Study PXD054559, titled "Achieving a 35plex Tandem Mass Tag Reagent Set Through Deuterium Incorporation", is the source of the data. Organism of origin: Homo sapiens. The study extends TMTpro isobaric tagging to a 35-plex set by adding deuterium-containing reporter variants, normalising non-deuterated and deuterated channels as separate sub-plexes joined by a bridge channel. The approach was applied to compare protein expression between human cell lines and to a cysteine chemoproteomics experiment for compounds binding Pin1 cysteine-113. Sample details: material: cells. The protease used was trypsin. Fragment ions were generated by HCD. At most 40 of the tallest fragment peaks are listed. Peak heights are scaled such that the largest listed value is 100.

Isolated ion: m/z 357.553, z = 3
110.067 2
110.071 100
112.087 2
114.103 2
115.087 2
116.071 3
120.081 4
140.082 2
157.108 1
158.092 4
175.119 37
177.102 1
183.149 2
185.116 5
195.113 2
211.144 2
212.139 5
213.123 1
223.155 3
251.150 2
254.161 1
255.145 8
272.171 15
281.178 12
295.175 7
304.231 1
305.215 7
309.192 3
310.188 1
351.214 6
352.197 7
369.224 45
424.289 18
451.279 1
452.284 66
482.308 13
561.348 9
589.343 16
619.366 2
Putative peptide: [+42.0106]-APPLAPLPPR
Estimated probability: 0.25
Alternative assignments: [+304.2071]-DAPLPPR selected as M+1 [0.05]
The evidence is split between these peptides.
Measured neutral mass: 1069.637 Da
Matched peaks (top candidate):
y(1): 175.119
y(2): 272.171
y(3): 369.224
y(3)²⁺: 185.116
y(4): 482.308
y(1)-H2O: 157.108
y(1)-NH3: 158.092
y(2)-H2O: 254.161
y(2)-NH3: 255.145
y(3)-H2O: 351.214
y(3)-NH3: 352.197
R-NH3 immonium: 112.087